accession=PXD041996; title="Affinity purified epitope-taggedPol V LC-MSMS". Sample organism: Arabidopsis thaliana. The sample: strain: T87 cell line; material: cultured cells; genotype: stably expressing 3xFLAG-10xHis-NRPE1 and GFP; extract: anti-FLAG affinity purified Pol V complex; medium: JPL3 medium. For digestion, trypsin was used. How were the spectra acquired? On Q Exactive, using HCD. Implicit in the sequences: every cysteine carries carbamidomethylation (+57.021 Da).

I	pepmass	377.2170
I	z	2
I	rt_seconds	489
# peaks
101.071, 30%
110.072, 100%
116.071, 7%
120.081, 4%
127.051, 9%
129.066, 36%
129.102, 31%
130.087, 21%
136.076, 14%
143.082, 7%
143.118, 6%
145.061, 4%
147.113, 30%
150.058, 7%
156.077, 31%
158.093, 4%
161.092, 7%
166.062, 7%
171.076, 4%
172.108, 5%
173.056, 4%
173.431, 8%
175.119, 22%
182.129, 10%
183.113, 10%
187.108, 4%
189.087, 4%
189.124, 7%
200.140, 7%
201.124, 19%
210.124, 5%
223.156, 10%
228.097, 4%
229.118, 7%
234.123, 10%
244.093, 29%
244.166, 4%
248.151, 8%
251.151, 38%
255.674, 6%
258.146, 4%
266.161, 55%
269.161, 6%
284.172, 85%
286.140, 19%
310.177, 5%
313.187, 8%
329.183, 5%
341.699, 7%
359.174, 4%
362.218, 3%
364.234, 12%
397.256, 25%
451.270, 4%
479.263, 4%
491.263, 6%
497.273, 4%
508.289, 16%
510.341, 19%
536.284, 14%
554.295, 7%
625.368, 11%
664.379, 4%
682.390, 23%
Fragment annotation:
147.113: y1
284.172: y2
397.256: y3
510.341: y4
255.674: y4^2
625.368: y5
313.187: y5^2
682.390: y6
341.699: y6^2
129.066: b2
244.093: b3
129.102: y1-18
130.087: y1-17
266.161: y2-18
664.379: y6-18
101.071: a2
145.061: int(GD-28)
173.056: int(GD)
201.124: int(DL-28)
223.156: int(LH-28)
229.118: int(DL)
251.151: int(LH)
286.140: int(GDL)
364.234: int(LLH)
479.263: int(DLLH)
110.072: immonium H
Best hit: AGDLLHK
Estimated confidence: 0.99
PTMs: none
Formula: C33H56N10O10
Theoretical neutral mass: 752.4181 Da